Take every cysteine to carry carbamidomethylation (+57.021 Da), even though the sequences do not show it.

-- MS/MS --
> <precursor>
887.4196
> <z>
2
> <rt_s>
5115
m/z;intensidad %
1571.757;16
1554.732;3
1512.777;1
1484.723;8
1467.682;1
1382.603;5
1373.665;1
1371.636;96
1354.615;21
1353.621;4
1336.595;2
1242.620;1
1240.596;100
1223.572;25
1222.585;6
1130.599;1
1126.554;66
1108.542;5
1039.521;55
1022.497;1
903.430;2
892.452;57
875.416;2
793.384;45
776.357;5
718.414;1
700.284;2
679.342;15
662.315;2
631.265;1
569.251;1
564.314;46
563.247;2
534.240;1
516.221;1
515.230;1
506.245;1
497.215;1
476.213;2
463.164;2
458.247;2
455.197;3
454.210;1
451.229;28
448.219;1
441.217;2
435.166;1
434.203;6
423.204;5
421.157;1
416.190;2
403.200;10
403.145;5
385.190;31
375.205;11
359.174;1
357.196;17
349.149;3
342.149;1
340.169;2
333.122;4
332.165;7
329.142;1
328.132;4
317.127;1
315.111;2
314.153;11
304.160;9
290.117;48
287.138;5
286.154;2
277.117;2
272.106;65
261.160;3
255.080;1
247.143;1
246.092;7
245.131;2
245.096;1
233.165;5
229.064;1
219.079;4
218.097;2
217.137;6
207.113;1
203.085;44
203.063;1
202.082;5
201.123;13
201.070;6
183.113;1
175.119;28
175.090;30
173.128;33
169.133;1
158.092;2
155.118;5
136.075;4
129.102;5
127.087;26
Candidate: AMSIMNSFVNDIFER
P(correct): 99%
Modified residues: none; Formula: C77H120N20O24S2; Calculated monoisotopic mass: 1772.8226 Da; Mass error: +1.2 ppm; Intensity explained: 89%; Backbone bonds with an ion: 13 of 14; Order not shown by the fragments: A1-M2
Explained peaks:
- 175.119: y1
- 304.160: y2
- 451.229: y3
- 564.314: y4
- 679.342: y5
- 793.384: y6
- 892.452: y7
- 1039.521: y8
- 1126.554: y9
- 1240.596: y10
- 1371.636: y11
- 1484.723: y12
- 1571.757: y13
- 203.085: b2
- 290.117: b3
- 403.200: b4
- 534.240: b5
- 158.092: y1-NH3
- 286.154: y2-H2O
- 287.138: y2-NH3
- 434.203: y3-NH3
- 662.315: y5-NH3
- 776.357: y6-NH3
- 1022.497: y8-NH3
- 1108.542: y9-H2O
- 1222.585: y10-H2O
- 1223.572: y10-NH3
- 1353.621: y11-H2O
- 1354.615: y11-NH3
- 1467.682: y12-NH3
- 1554.732: y13-NH3
- 272.106: b3-H2O
- 385.190: b4-H2O
- 175.090: a2
- 375.205: a4
- 506.245: a5
- 173.128: int SI-CO
- 183.113: int SI-H2O
- 201.070: int MS-H2O
- 201.123: int SI
- 202.082: int NS
- 217.137: int IM-CO
- 218.097: int MN-CO
- 219.079: int MS
- 233.165: int IF-CO
- 245.131: int IM
- 246.092: int MN
- 247.143: int FV
- 261.160: int IF
- 277.117: int FE
- 314.153: int MSI-H2O
- 315.111: int MNS-H2O
- 332.165: int MSI
- 333.122: int MNS
- 349.149: int NSF
- 359.174: int IMN
- 448.219: int NSFV
- 476.213: int FVND

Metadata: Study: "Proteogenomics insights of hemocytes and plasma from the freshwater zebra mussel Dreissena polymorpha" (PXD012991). The sample analysed here came from Dreissena polymorpha. The enzyme used for digestion was trypsin. The mass spectrometer was Q Exactive.